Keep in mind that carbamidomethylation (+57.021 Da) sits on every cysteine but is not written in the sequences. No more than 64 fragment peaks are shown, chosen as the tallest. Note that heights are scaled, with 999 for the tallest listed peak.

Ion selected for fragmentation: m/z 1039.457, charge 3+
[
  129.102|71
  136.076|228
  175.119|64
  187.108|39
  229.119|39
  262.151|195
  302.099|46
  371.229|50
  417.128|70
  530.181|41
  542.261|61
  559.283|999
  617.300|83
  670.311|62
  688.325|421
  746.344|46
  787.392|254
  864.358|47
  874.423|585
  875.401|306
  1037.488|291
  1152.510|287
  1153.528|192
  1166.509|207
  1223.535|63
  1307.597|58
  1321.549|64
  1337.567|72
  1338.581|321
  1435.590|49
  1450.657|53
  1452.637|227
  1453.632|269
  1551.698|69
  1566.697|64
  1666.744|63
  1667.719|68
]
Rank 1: KLEMDEEYQGNLDVNGEDYSVEPAESR - very strong, 99%
PTMs: none
Elemental formula: C130H198N34O53S
Theoretical neutral mass: 3115.3564 Da
Share of listed intensity explained: 85%
Cleavages seen: 18 of 26
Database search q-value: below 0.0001
From protein: Large ribosomal subunit protein uL18 C-terminal eukaryotes domain-containing protein (A0A3Q7GMM2)
Organism: Solanum lycopersicum
Neutral mass: 3115.349 Da
Interpreted peaks:
[
  129.102|71 [?]
  136.076|228 [Y immonium]
  175.119|64 [y1]
  187.108|39 [int(SV)]
  229.119|39 [int(LD)]
  262.151|195 [y2]
  302.099|46 [int(GED)]
  371.229|50 [b3]
  417.128|70 [?]
  530.181|41 [?]
  542.261|61 [y5-NH3]
  559.283|999 [y5]
  617.300|83 [b5]
  670.311|62 [y6-H2O]
  688.325|421 [y6]
  746.344|46 [b6]
  787.392|254 [y7]
  864.358|47 [?]
  874.423|585 [y8]
  875.401|306 [?]
  1037.488|291 [y9]
  1152.510|287 [y10]
  1153.528|192 [?]
  1166.509|207 [b9]
  1223.535|63 [b10]
  1307.597|58 [?]
  1321.549|64 [y12-NH3]
  1337.567|72 [b11]
  1338.581|321 [y12]
  1435.590|49 [y13-NH3]
  1450.657|53 [b12]
  1452.637|227 [y13]
  1453.632|269 [y13 M+1]
  1551.698|69 [y14]
  1566.697|64 [?]
  1666.744|63 [y15]
  1667.719|68 [?]
]

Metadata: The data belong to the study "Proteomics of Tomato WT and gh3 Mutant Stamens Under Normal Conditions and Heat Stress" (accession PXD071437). Taxonomy: Solanum lycopersicum. Experimental condition: strain: Micro-Tom; material: stamens from 10 mm floral buds. Proteins were digested with trypsin. These spectra were measured on Q Exactive.